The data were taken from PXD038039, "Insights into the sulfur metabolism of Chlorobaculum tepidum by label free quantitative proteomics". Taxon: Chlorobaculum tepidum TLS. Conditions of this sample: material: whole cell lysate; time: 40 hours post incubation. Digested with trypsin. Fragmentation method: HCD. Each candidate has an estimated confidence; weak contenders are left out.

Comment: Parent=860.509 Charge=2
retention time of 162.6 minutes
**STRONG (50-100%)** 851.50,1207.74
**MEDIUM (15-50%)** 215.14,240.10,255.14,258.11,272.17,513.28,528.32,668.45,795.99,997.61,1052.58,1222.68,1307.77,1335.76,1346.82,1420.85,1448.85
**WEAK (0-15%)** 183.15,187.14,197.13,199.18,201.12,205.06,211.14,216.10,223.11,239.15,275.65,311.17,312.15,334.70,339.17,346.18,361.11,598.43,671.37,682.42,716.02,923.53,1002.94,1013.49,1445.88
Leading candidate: EQVRPISIELGLIPR, confident
Theoretical neutral mass: 1719.0043 Da; Explained intensity: 75%; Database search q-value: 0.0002; From protein: Polyribonucleotide nucleotidyltransferase (pnp, Q8KBY3); Observed mass: 1719.003 Da; Peptide ends: one end was not made by the enzyme; Order not shown by the fragments: P5-I6, S7-I8, L10-G11, P14-R15
Annotated peaks: y11 at 1207.74, parent-H2O^2+ at 851.50, y2-NH3 at 255.14, b9 at 1052.58, a13 at 1420.85, y14^2+ at 795.99, b11 at 1222.68, y6 at 668.45, y2 at 272.17, b13 at 1448.85, b2-H2O at 240.10, b12 at 1335.76, b4 at 513.28, b2 at 258.11, a12 at 1307.77, y12-NH3 at 1346.82, y9 at 997.61, int. IS at 201.12, y13-NH3 at 1445.88, y12^2+ at 682.42, b8 at 923.53, int. PI at 211.14, b3-H2O at 339.17, int. PI-CO at 183.15